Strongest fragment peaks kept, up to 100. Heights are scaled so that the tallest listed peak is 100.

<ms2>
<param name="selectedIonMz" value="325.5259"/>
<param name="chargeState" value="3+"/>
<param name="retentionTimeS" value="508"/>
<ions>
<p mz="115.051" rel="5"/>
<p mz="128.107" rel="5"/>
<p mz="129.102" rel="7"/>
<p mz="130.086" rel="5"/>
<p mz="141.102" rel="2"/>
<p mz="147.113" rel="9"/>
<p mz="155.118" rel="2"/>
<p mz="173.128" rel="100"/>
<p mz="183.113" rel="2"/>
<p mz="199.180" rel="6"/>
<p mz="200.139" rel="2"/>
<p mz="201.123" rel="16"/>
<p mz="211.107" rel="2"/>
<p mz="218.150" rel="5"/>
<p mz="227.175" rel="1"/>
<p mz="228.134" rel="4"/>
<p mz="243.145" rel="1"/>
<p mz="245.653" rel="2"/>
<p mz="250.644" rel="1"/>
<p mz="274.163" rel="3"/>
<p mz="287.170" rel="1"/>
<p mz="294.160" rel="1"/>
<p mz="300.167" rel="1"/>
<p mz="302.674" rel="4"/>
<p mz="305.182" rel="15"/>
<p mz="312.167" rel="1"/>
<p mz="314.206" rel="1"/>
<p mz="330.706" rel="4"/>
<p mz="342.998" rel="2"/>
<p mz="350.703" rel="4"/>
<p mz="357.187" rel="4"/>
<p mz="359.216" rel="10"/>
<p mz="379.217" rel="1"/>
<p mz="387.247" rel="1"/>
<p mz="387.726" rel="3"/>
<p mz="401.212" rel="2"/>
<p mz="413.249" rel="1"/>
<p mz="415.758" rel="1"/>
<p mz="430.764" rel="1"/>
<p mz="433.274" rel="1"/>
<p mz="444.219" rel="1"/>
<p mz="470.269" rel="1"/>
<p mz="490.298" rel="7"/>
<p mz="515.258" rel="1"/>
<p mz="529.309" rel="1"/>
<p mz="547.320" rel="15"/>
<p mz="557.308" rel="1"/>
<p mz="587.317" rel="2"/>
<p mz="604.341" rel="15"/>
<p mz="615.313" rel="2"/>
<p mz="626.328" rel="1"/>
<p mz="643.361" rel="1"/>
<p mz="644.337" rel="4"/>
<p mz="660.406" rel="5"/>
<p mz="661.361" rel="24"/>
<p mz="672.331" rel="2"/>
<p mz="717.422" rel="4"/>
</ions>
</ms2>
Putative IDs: {"SLINK[+114.0429]SAK": 0.99}
Monoisotopic mass: 973.5556 Da; Mass error: +0.2 ppm; Share of listed intensity explained: 72%; Taxon: Arabidopsis thaliana
Matched peaks: y1-H2O 129.10 | y1-NH3 130.09 | y1 147.11 | a2 173.13 | b2-H2O 183.11 | internal-LI-CO 199.18 | y2-H2O 200.14 | b2 201.12 | y2 218.15 | internal-LI 227.18 | internal-IN 228.13 | y4²⁺ 274.16 | y3-H2O 287.17 | y3 305.18 | b3 314.21 | internal-NK[+114.0429] 357.19 | b6²⁺ 379.22 | y6²⁺ 387.73 | internal-K[+114.0429]SA 401.21 | internal-NK[+114.0429]S 444.22 | internal-INK[+114.0429] 470.27 | internal-NK[+114.0429]SA 515.26 | y4-H2O 529.31 | y4 547.32 | internal-INK[+114.0429]S 557.31 | y5-NH3 644.34 | y5 661.36

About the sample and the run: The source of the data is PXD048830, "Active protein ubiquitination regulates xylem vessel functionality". The sample comes from Arabidopsis thaliana. Urea lysis, filter-aided trypsin digestion, K-ε-GG immunoaffinity enrichment of ubiquitinated peptides, label-free; EASY-nLC 1200 C18 115 min gradient, Q Exactive Plus, data-dependent TOP15. Conditions of this sample: material: seedling; treatment: dexamethasone (DEX); dose: 10 uM; time: 6 h; medium: Murashige and Skoog medium; extract: ubiquitin remnant (K-ε-GG) peptide immunoprecipitation. The protease used was trypsin. How were the spectra acquired? On Q Exactive Plus, using HCD.